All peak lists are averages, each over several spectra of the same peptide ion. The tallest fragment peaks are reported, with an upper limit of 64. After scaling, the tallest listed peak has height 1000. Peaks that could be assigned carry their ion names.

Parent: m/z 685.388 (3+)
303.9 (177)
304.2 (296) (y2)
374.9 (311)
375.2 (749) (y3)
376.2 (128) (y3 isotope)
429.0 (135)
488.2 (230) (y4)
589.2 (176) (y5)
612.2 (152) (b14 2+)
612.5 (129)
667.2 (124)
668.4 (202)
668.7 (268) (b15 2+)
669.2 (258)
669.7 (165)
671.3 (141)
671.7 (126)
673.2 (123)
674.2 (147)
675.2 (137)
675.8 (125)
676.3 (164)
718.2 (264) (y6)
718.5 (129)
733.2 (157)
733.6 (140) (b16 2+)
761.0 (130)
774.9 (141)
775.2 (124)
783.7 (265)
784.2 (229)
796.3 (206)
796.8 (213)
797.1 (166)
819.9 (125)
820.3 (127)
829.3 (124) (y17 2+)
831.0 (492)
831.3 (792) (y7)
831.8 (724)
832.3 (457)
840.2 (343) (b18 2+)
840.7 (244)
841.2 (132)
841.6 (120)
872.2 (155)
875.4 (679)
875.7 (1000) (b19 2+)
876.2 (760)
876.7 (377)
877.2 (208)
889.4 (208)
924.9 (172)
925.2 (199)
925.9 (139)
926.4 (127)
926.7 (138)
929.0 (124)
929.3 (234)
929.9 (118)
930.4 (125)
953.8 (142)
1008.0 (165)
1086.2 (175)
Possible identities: {"IAVLGATGAVGEALLETLAER": "probable, 90%"}
Chemical formula: C90H156N24O30 | Monoisotopic mass: 2053.1419 Da | Explained intensity: 30% | Cleavages seen: 7 of 20 | Protein match: USG-1 protein (usg, P08390) | Protein positions: 7-27 | Organism: Escherichia coli | Stretches of unproven order: I1-L4, G5-L14, E20-R21

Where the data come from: The specimen is from Escherichia coli. Fragmentation technique: CID. The fragment scans are low resolution (about ±0.5 m/z).